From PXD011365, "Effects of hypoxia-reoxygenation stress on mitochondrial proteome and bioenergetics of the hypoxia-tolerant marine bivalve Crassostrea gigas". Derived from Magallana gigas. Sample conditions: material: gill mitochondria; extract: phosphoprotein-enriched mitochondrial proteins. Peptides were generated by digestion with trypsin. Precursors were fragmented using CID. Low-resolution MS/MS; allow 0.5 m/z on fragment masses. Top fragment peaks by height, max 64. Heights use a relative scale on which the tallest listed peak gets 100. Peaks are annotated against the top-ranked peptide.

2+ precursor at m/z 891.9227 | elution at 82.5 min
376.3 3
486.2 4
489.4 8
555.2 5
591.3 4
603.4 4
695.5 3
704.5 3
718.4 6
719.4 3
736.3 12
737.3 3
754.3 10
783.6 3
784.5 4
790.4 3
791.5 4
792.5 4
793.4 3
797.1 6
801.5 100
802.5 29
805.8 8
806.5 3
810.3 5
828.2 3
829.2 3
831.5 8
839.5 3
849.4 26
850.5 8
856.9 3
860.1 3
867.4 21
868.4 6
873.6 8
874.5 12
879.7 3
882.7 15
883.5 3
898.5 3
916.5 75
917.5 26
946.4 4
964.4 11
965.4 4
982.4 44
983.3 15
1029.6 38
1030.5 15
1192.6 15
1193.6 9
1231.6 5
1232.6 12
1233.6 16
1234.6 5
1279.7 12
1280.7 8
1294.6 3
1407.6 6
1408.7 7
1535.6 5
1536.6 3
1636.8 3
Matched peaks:
376.3,y3
489.4,y4
603.4,y5
704.5,y6
801.5,y7
916.5,y8
1029.6,y9
1192.6,y10
1279.7,y11
1408.7,y12
591.3,b6
754.3,b7
867.4,b8
982.4,b9
1294.6,b12
1407.6,b13
1535.6,b14
1636.8,b15
784.5,y7-NH3
898.5,y8-H2O
486.2,b5-H2O
736.3,b7-H2O
849.4,b8-H2O
964.4,b9-H2O
839.5,a8
802.5,y7 M+1
850.5,b8-H2O M+1
868.4,b8 M+1
917.5,y8 M+1
965.4,b9-H2O M+1
983.3,b9 M+1
1030.5,y9 M+1
1193.6,y10 M+1
1280.7,y11 M+1
1536.6,b14 M+1
Proposed sequence: TASDESYLDPTNLQTK (99%)
Elemental formula: C75H119N19O31; Precursor error: -0.6 ppm; Share of listed intensity explained: 77%; Observed mass: 1781.831 Da